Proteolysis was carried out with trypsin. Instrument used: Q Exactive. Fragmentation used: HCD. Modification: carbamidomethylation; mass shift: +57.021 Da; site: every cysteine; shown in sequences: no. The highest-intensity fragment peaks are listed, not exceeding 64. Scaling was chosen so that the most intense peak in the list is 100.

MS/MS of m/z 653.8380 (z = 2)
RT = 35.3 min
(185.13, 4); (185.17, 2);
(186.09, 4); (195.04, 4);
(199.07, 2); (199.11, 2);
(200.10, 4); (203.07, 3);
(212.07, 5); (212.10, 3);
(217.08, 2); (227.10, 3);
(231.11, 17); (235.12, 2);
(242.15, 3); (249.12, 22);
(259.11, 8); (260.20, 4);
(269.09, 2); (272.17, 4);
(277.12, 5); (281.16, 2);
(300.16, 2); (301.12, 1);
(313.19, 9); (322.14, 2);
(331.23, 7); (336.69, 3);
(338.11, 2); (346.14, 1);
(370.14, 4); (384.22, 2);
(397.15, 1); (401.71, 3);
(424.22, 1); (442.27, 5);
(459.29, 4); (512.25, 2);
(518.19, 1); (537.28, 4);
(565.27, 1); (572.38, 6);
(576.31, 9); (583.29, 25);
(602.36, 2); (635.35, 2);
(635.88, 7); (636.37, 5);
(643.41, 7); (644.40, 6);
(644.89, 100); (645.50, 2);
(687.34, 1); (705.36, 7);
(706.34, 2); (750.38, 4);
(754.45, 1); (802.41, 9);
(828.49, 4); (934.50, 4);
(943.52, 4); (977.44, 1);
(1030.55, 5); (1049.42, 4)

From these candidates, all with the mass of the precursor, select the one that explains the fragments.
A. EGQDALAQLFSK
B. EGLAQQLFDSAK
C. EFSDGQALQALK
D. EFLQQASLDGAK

Candidate C: EFSDGQALQALK. Count the b and y ions that match: 0 for A, 1 for B, 9 for C and 2 for D.

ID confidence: very strong, 99%
Fragment ions: a2 at 249.12 | b2-H2O at 259.11 | y2 at 260.20 | b2 at 277.12 | internal DGQ at 301.12 | internal QAL at 313.19 | y3 at 331.23 | b3-H2O at 346.14 | internal ALQA at 384.22 | y4-NH3 at 442.27 | y4 at 459.29 | b5-H2O at 518.19 | y5 at 572.38 | y6 at 643.41 | y7-NH3 at 754.45 | y8 at 828.49 | y9 at 943.52 | y10 at 1030.55